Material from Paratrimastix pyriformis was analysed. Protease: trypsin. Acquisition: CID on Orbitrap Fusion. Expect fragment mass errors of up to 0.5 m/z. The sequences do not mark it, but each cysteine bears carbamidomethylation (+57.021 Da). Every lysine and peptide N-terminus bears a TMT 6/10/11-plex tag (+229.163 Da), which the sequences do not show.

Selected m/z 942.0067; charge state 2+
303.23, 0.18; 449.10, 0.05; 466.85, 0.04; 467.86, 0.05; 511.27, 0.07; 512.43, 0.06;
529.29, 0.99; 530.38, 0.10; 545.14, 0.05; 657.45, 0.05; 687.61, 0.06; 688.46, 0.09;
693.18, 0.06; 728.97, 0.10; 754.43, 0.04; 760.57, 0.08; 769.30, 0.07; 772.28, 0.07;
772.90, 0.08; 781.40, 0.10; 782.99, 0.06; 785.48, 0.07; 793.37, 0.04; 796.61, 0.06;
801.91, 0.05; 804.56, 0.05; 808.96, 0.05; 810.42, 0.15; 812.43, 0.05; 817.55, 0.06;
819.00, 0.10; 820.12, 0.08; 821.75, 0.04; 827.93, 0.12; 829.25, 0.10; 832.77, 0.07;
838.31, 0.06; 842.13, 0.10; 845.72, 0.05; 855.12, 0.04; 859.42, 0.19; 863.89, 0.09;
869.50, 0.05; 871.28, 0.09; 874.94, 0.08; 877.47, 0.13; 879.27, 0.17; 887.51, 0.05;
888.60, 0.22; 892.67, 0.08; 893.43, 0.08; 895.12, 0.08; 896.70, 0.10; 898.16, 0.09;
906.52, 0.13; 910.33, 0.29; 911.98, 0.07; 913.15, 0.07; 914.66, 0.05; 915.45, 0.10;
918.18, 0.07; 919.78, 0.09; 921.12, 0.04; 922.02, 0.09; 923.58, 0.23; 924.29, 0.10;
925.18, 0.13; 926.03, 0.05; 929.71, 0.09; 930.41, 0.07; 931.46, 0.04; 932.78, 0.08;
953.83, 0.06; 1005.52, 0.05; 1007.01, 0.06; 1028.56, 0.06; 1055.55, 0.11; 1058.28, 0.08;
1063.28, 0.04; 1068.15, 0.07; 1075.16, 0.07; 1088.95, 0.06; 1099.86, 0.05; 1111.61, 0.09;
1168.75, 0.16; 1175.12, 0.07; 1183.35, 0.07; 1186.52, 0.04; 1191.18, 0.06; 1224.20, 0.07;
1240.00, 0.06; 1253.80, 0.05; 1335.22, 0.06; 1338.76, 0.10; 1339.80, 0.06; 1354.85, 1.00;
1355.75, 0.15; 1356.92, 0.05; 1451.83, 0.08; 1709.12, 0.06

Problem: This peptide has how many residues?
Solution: A total of 16 residues.

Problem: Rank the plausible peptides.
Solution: GEEGGLGLLLADPEQR, 0.99

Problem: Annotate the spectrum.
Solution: 1354.85 (b12+), 529.29 (y4+), 923.58 (y8-H2O+), 303.23 (y2+), 1168.75 (b10+), 1355.75 (b12+ isotope), 810.42 (y7-H2O+), 1055.55 (b9+), 530.38 (y4+ isotope), 829.25 (b7+), 1338.76 (y13+), 1111.61 (y10+), 932.78 (parent-H2O++), 1451.83 (b13+), 511.27 (y4-H2O+), 772.28 (b6+), 1339.80 (y13+ isotope), 754.43 (b6-H2O+)

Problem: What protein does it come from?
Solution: Uncharacterized protein (PAPYR_1492, A0ABQ8UW80), residues 1153 to 1168.

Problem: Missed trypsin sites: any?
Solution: None present.